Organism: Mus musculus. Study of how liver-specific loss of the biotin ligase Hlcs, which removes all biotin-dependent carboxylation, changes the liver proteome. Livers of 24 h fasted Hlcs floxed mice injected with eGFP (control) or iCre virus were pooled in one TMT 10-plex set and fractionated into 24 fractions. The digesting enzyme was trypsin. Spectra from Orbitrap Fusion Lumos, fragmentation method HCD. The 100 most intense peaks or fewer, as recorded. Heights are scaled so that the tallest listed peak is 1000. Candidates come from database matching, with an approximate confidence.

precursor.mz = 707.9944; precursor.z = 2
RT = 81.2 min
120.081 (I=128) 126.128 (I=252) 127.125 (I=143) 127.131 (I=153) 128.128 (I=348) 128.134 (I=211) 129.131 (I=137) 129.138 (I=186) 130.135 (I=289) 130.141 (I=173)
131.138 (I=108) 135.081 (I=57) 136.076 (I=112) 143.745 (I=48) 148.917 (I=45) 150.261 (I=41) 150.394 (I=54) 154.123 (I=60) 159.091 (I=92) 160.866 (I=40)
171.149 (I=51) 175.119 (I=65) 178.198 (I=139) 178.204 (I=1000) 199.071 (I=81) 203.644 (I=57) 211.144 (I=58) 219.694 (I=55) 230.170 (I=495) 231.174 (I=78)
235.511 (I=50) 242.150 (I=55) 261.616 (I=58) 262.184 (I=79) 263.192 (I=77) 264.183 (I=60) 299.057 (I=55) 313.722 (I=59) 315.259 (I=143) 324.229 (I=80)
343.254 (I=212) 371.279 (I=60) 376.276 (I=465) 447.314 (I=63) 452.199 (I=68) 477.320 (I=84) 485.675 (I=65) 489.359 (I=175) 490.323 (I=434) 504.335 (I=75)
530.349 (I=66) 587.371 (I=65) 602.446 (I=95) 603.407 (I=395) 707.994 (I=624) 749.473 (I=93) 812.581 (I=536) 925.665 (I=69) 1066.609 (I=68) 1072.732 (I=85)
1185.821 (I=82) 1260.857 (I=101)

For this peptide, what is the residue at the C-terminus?
It is lysine (K).

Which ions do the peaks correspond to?
376.276 y1 +K(+229.16) | 489.359 y2 +L | 602.446 y3 +I | 812.581 y5 +PL | 925.665 y6 +L | 1072.732 y7 +F | 343.254 b1 +(+229.16)-L | 490.323 b2 +F | 603.407 b3 +L | 315.259 a1 | 707.994 precursor(2+) | 211.144 internal-LP | 324.229 internal-LPL | 120.081 imm. F | 230.170 whole tag | 126.128 tag reporter | 127.125 tag reporter | 127.131 tag reporter | 128.128 tag reporter | 128.134 tag reporter | 129.131 tag reporter | 129.138 tag reporter | 130.135 tag reporter | 130.141 tag reporter | 131.138 tag reporter | 231.174 whole tag iso1

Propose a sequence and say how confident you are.
(+229.16)-LFLPLILK(+229.16)
Confidence in the match: almost certain, 98%

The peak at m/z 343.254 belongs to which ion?
m/z 343.254 is due to b1, that is, the first residue (L), charge 1+.